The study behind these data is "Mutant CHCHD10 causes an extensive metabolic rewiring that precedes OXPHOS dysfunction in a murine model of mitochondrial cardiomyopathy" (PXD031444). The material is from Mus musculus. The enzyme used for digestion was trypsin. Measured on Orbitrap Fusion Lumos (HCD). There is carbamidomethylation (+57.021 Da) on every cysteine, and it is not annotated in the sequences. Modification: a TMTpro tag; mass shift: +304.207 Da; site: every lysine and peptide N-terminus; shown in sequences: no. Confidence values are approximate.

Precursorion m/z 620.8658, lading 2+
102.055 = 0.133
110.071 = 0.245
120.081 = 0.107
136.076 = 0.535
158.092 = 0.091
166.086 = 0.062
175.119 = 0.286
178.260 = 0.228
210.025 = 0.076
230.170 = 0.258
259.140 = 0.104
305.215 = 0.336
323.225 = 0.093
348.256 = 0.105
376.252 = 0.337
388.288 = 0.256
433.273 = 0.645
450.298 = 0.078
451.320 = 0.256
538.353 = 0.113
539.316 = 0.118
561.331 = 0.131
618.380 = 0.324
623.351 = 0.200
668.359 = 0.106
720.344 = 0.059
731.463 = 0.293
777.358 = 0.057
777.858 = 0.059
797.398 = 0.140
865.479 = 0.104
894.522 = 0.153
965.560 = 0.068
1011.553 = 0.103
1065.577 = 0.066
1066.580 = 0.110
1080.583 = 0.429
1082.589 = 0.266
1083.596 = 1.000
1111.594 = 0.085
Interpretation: ALEIYATR
Assignment confidence: firm
Mass error: +1.8 ppm
Intensity explained: 37%
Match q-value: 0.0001
Protein: Kinesin light chain 2 (Klc2, O88448)
Observed mass: 1239.717 Da
Residues the ladder does not order: L2-E3
Fragment assignments:
102.055 = 0.133 (imm(E))
110.071 = 0.245 (none)
120.081 = 0.107 (none)
136.076 = 0.535 (imm(Y))
158.092 = 0.091 (y1-17)
166.086 = 0.062 (none)
175.119 = 0.286 (y1)
178.260 = 0.228 (none)
210.025 = 0.076 (none)
230.170 = 0.258 (none)
259.140 = 0.104 (y2-17)
305.215 = 0.336 (intact tag)
323.225 = 0.093 (none)
348.256 = 0.105 (a1)
376.252 = 0.337 (b1)
388.288 = 0.256 (none)
433.273 = 0.645 (none)
450.298 = 0.078 (none)
451.320 = 0.256 (none)
538.353 = 0.113 (none)
539.316 = 0.118 (none)
561.331 = 0.131 (none)
618.380 = 0.324 (b3)
623.351 = 0.200 (y5)
668.359 = 0.106 (none)
720.344 = 0.059 (none)
731.463 = 0.293 (b4)
777.358 = 0.057 (none)
777.858 = 0.059 (none)
797.398 = 0.140 (none)
865.479 = 0.104 (y7)
894.522 = 0.153 (b5)
965.560 = 0.068 (b6)
1011.553 = 0.103 (none)
1065.577 = 0.066 (none)
1066.580 = 0.110 (none)
1080.583 = 0.429 (none)
1082.589 = 0.266 (none)
1083.596 = 1.000 (none)
1111.594 = 0.085 (none)